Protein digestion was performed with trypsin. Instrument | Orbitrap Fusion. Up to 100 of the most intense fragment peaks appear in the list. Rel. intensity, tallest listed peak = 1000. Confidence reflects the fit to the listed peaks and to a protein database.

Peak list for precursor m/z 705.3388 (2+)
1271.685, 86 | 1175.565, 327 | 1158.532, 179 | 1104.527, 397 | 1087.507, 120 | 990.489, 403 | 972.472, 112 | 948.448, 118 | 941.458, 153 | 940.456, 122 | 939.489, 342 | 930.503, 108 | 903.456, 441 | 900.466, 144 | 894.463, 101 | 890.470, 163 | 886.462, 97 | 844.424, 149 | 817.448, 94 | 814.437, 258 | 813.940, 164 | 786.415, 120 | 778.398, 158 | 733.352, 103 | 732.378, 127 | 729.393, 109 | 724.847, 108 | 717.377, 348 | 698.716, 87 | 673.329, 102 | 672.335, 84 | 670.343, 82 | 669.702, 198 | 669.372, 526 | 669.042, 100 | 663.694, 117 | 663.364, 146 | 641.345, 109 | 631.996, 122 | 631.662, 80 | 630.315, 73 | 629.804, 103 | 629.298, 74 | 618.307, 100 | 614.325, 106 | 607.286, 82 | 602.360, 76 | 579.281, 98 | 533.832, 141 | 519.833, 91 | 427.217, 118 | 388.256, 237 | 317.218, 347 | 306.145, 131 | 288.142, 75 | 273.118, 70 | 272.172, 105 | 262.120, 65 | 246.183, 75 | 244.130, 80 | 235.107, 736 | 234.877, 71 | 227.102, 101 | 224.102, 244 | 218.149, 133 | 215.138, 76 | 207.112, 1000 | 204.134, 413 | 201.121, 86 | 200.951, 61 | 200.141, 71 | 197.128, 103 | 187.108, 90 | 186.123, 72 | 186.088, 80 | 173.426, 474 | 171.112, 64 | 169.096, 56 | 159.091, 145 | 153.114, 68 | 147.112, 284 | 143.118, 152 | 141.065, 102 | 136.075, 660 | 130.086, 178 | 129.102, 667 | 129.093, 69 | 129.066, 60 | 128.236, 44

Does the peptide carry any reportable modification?
None to report.

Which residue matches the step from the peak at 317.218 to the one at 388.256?
Gap: 71.038 | Match: alanine (A) | Residue mass: 71.037

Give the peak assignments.
y1-H2O 129.102 | y1-NH3 130.086 | imm(Y) 136.075 | internal VA-CO 143.118 | y1 147.112 | imm(W) 159.091 | internal VA 171.112 | internal AN 186.088 | y2-H2O 186.123 | y2-NH3 187.108 | y2 204.134 | a2 207.112 | b2 235.107 | internal ANS 273.118 | b3 306.145 | y3 317.218 | y4 388.256 | y11-H2O^2+ 579.281 | y7 717.377 | y8 903.456 | y9-H2O 972.472 | y9 990.489 | y10-NH3 1087.507 | y10 1104.527 | y11-NH3 1158.532 | y11 1175.565

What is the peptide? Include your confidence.
AYANSWDDVALGK (very high, 99%)

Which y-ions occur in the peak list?
y1, y2, y3, y4, y7, y8, y9, y10 and y11.

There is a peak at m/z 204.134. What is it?
The ion observed at m/z 204.134 is y2. It represents the last 2 residues (GK), charge 1+.